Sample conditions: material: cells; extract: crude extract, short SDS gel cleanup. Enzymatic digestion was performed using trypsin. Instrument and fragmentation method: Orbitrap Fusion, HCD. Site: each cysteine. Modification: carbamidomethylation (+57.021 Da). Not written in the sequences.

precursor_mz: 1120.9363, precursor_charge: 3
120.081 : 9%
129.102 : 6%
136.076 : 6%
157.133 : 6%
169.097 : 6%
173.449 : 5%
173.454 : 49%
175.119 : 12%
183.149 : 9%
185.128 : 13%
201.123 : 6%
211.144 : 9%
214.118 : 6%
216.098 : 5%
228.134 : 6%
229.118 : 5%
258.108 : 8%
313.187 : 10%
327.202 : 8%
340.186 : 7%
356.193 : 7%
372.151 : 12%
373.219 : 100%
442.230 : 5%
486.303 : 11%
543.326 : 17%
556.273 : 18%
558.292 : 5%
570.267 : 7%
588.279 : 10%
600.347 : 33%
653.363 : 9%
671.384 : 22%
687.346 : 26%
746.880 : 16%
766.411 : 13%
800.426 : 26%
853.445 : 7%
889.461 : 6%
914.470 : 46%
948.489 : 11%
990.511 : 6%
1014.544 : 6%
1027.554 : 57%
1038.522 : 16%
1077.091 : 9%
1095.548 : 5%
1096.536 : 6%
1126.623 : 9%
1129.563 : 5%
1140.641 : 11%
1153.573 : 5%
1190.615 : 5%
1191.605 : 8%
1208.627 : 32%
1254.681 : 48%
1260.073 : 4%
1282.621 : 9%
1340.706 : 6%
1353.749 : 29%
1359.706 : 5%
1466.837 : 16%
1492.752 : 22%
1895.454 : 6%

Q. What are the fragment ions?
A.
175.12,y1
373.22,y3
486.30,y4
543.33,y5
600.35,y6
671.38,y7
800.43,y8
914.47,y9
1027.55,y10
1140.64,y11
1254.68,y12
1353.75,y13
1466.84,y14
1077.09,y21^2
185.13,b2
313.19,b3
442.23,b4
556.27,b5
766.41,b7
853.45,b8
1038.52,b10
1095.55,b11
1208.63,b12
356.19,y3-NH3
1190.62,b12-H2O
1191.61,b12-NH3
157.13,a2
169.10,int(PA)
183.15,int(PI-CO)
201.12,int(IS)
211.14,int(PI)
214.12,int(NV)
216.10,int(TN)
228.13,int(NI)
258.11,int(QE)
327.20,int(NVL)
372.15,int(QEN)
588.28,int(PAFGTN)
120.08,imm(F)

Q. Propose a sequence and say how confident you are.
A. ALQENPISGQGLPAFGTNVLVNILNEAGGLPTR
Chance of being right: 99%

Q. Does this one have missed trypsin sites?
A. The peptide contains none.

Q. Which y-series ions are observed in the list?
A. y1, y3, y4, y5, y6, y7, y8, y9, y10, y11, y12, y13, y14 and y21.

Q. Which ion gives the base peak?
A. The ion at m/z 373.219 is y3, corresponding to the last 3 residues (PTR), charge 1+.

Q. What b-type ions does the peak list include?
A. b2, b3, b4, b5, b7, b8, b10, b11 and b12.